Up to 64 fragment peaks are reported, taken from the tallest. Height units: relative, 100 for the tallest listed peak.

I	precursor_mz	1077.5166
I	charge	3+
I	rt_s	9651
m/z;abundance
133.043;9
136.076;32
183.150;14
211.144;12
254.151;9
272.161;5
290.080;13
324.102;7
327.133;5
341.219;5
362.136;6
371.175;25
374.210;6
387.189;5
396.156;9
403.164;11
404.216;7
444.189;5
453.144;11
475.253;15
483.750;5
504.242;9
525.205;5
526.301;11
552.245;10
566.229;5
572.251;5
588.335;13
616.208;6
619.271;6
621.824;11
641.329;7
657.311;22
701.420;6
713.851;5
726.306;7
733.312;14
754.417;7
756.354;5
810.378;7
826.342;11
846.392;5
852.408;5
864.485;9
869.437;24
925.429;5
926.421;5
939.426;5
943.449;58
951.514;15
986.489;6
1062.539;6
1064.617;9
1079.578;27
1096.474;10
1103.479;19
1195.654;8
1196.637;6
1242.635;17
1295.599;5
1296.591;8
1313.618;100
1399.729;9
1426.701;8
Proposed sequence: ASLIDNETQGAC(cam)PMSQQGFMLSYILAQEK
Estimated probability: 0.90
Close rivals: none
Mods: carbamidomethylation on C12; Precursor mass error: +5.8 ppm; Bonds covered: 10 of 28; Protein match: Chloride intracellular channel (DPMN_043868, A0A9D4D3I0); Residues: 30-58
Assignments: 136.076: immonium Y, 475.253: y4, 951.514: y8, 588.335: y5, 254.151: b3-H2O, 1064.617: y9, 1399.729: y12, 133.043: immonium C(cam), 864.485: y7, 1195.654: y10, 404.216: y3, 701.420: y6, 387.189: y3-NH3, 272.161: b3

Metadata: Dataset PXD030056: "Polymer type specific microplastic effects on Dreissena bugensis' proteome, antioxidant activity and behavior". Derived from Dreissena rostriformis bugensis. Sample conditions: material: digestive gland. Protein cleavage by trypsin. Instrument of acquisition: Q Exactive HF-X.